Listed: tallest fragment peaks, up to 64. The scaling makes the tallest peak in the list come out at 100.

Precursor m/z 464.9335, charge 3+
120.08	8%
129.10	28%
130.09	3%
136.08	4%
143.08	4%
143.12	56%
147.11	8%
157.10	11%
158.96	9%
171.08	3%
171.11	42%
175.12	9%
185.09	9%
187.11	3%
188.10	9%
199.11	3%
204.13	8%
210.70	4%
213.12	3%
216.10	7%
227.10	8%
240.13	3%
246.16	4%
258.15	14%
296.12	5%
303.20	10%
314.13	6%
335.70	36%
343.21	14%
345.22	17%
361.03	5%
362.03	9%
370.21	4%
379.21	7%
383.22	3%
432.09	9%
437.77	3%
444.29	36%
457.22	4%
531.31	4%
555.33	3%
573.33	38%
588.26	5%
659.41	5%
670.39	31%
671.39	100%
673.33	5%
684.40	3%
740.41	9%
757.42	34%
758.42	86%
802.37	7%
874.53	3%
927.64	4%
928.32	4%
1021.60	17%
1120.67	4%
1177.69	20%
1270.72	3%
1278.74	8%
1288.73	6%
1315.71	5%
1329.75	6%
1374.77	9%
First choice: NTGVFSKKLDVGK
Probability correct: 0.90
Formula: C62H105N17O19 | Precursor mass error: +1.0 ppm | Intensity explained: 17% | Backbone bonds with an ion: 10 of 12 | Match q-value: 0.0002 | Source protein: Putative Surface associated S-layer protein (NCAV_0187, A0A2K5AP30) | Residues: 812-824 | Observed mass: 1391.779 Da
Peak labels: 120.08 [immonium F]; 129.10 [y1-H2O]; 130.09 [y1-NH3]; 147.11 [y1]; 187.11 [y2-NH3]; 188.10 [a2]; 204.13 [y2]; 216.10 [b2]; 303.20 [y3]; 437.77 [y8 2+]; 531.31 [y5]; 659.41 [y6]; 874.53 [y8]; 1021.60 [y9]; 1120.67 [y10]; 1177.69 [y11]; 1278.74 [y12]

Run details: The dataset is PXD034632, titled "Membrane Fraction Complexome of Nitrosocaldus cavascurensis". The biological material was derived from Candidatus Nitrosocaldus cavascurensis. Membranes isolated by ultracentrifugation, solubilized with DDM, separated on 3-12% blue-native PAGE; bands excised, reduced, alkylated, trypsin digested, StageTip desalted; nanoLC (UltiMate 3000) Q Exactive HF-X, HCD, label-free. Experimental condition: material: cell membrane fraction; medium: freshwater medium with 1 mM ammonium chloride and 1 mM pyruvate; setting: bioreactor batch culture at 68 °C, pH 7.0; extract: n-dodecyl-beta-D-maltoside solubilized membrane proteins, blue-native PAGE gel bands. The peptides come from proteins digested with trypsin. Processing: isotope clusters collapsed and converted to charge 1; other peaks left as measured.